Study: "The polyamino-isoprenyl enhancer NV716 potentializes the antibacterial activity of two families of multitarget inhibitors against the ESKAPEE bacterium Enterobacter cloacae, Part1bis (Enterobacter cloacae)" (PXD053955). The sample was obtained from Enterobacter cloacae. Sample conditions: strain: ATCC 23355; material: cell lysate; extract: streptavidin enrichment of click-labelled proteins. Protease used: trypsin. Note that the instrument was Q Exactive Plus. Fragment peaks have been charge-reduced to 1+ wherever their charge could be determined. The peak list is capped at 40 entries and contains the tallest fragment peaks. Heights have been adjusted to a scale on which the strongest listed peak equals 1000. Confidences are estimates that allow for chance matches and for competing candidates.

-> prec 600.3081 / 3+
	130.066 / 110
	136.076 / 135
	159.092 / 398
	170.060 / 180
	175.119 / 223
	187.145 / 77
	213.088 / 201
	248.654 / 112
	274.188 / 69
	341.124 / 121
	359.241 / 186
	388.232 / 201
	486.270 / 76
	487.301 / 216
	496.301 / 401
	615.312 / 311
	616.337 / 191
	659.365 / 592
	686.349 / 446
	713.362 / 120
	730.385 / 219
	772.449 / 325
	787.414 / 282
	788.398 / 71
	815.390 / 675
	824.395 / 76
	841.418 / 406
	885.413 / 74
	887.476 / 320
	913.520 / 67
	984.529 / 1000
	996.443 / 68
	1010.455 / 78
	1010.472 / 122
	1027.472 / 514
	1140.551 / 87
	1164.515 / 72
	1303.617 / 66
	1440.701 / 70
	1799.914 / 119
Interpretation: RLSEEAEPDIYHAIR (prob. 0.99)
Mods: none
Elemental formula: C78H123N23O26
Share of listed intensity explained: 62%
Cleavages seen: 10 of 14
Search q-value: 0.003
Measured neutral mass: 1797.902 Da
Order taken from the database: R1-E4, A13-I14
Annotation:
175.12 y1
359.24 y3
496.30 y4
248.65 y4^2+
659.37 y5
772.45 y6
887.48 y7
984.53 y8
486.27 b4
615.31 b5
686.35 b6
815.39 b7
1027.47 b9
1140.55 b10
1303.62 b11
213.09 int. PD
136.08 Imm-Y